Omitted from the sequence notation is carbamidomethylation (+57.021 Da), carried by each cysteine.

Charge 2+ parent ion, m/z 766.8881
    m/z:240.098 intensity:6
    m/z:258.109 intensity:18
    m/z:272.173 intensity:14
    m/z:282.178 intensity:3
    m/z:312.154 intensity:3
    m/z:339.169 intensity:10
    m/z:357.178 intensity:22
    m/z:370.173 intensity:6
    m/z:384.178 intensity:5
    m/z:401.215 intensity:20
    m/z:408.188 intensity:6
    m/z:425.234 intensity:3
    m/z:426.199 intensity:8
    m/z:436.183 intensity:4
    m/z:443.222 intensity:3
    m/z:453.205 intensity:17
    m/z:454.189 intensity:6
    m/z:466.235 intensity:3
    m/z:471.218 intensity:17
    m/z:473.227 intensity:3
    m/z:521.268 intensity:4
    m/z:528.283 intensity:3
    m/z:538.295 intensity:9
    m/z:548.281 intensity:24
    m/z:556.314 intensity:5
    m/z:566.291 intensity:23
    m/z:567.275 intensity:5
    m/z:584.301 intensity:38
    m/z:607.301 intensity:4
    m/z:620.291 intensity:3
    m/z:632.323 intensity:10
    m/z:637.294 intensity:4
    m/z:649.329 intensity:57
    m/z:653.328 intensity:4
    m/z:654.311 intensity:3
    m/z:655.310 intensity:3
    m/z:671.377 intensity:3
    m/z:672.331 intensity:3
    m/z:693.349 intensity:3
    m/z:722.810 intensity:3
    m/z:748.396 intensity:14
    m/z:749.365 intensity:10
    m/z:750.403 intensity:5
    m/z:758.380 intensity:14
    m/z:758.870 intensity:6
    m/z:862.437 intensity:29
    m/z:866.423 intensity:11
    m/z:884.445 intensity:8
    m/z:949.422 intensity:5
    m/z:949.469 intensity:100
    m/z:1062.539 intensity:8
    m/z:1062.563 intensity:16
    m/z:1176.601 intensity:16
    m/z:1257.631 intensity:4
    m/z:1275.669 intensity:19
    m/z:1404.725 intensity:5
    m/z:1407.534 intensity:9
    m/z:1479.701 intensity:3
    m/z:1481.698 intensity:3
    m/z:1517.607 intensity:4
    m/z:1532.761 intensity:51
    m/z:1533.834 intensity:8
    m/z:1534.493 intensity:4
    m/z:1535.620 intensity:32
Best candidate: EQVNISNVTFEPR
Probability correct: 99%
Elemental formula: C66H105N19O23 | Share of listed intensity explained: 74% | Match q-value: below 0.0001 | Protein's organism: Akkermansia muciniphila | Residues the ladder does not order: E1-Q2, P12-R13
Fragment matches: b(2)-18 240.10; b(2) 258.11; y(2) 272.17; b(3)-18 339.17; b(3) 357.18; y(3) 401.22; a(4) 443.22; b(4)-18 453.21; b(4)-17 454.19; y(8)-18^2 466.24; b(4) 471.22; y(4) 548.28; b(5)-18 566.29; b(5)-17 567.28; b(5) 584.30; y(5) 649.33; b(6)-18 653.33; b(6)-17 654.31; y(12)-18^2 693.35; y(6) 748.40; parent-17^2 758.38; y(7) 862.44; b(8)-18 866.42; b(8) 884.45; y(8) 949.47; y(9) 1062.56; y(10) 1176.60; y(11) 1275.67; parent 1532.76

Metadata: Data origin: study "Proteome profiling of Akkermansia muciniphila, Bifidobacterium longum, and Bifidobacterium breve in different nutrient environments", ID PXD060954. This sample is of Akkermansia muciniphila ATCC BAA-835 origin. Experimental condition: strain: ATCC BAA-835; treatment: monoculture; medium: BHI base medium; material: cell pellet; time: 24 h. Enzymatic digestion was performed using trypsin. Analysis was carried out on timsTOF Pro.